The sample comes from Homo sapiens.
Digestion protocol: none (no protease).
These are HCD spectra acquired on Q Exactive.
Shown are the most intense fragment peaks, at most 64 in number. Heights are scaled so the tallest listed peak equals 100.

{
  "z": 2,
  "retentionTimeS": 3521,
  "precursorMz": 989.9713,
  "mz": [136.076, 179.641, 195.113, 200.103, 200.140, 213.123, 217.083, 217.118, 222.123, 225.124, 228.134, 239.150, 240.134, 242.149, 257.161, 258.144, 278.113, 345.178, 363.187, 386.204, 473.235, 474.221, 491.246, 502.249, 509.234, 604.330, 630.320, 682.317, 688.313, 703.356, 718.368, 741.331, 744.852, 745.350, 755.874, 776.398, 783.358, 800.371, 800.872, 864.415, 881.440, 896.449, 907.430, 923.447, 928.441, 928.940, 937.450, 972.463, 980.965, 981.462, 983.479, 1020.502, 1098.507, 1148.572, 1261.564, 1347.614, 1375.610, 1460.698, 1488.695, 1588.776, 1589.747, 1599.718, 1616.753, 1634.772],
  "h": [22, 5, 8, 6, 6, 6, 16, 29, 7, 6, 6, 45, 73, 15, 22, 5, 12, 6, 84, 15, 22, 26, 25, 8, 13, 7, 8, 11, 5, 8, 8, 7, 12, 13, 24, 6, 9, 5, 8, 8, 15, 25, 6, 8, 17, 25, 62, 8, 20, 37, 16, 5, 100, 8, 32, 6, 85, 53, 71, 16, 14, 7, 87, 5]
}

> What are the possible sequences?
(-17.03)-QLEDGRTLSDYNIQKES
Confidence: almost certain
Not ruled out: nothing close

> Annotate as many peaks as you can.
y3 = 363.187 | y4 = 491.246 | y5 = 604.330 | y6 = 718.368 | y7 = 881.440 | y13++ = 755.874 | b2 = 225.124 | b6 = 682.317 | b7 = 783.358 | b8 = 896.449 | b9 = 983.479 | b10 = 1098.507 | b11 = 1261.564 | b12 = 1375.610 | b12++ = 688.313 | b13 = 1488.695 | b13++ = 744.852 | b14 = 1616.753 | b16++ = 937.450 | y2-H2O = 217.083 | y3-H2O = 345.178 | y4-H2O = 473.235 | y4-NH3 = 474.221 | y7-NH3 = 864.415 | b14-NH3 = 1599.718 | b14-NH3++ = 800.371 | b16-H2O++ = 928.441 | b16-NH3++ = 928.940 | a12 = 1347.614 | a13 = 1460.698 | precursor-H2O++ = 980.965 | precursor-NH3++ = 981.462 | internal-NI-CO = 200.140 | internal-NI = 228.134 | internal-KE-H2O = 240.134 | internal-IQ = 242.149 | internal-QK = 257.161 | internal-KE = 258.144 | internal-YN = 278.113 | internal-QKE = 386.204 | Imm-Y = 136.076 | b13++ M+1 = 745.350 | b14-NH3++ M+1 = 800.872

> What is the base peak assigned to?
m/z 1098.507, ion b10, the first 10 residues (QLEDGRTLSD), charge 1+.